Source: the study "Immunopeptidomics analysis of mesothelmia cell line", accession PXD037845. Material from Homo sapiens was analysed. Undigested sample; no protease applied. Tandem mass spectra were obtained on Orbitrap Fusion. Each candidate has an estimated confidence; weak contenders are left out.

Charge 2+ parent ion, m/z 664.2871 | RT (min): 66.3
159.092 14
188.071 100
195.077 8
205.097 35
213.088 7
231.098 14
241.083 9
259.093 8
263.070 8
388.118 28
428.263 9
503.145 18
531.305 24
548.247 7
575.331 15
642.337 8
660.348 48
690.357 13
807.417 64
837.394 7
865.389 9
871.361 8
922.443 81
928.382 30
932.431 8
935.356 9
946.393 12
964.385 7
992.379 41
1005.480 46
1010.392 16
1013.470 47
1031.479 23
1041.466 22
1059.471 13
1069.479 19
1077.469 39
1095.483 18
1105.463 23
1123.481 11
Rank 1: EEM(ox)DFERGIW (almost certain, 99%)
Calculated monoisotopic mass: 1326.5551 Da; Precursor mass error: +3.5 ppm; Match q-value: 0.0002; Source protein: Ankyrin repeat domain-containing protein 39 (ANKRD39, Q53RE8); Position in protein: 27-36; Species: Homo sapiens; Residues whose order the peaks leave open: R7-G8
Peak labels:
m/z 159.092: immonium W
m/z 205.097: y1+
m/z 231.098: a2+
m/z 241.083: b2-H2O+
m/z 259.093: b2+
m/z 263.070: int(M(ox)D)
m/z 388.118: b3-H2O+
m/z 503.145: b4-H2O+
m/z 531.305: y4+
m/z 548.247: int(DFER)
m/z 642.337: y5-H2O+
m/z 660.348: y5+
m/z 807.417: y6+
m/z 922.443: y7+
m/z 935.356: b7-H2O+
m/z 946.393: b8-CH4SO+
m/z 992.379: b8-H2O+
m/z 1005.480: y8-CH4SO+
m/z 1010.392: b8+
m/z 1059.471: b9-CH4SO+
m/z 1069.479: y8+
m/z 1095.483: a9+
m/z 1105.463: b9-H2O+
m/z 1123.481: b9+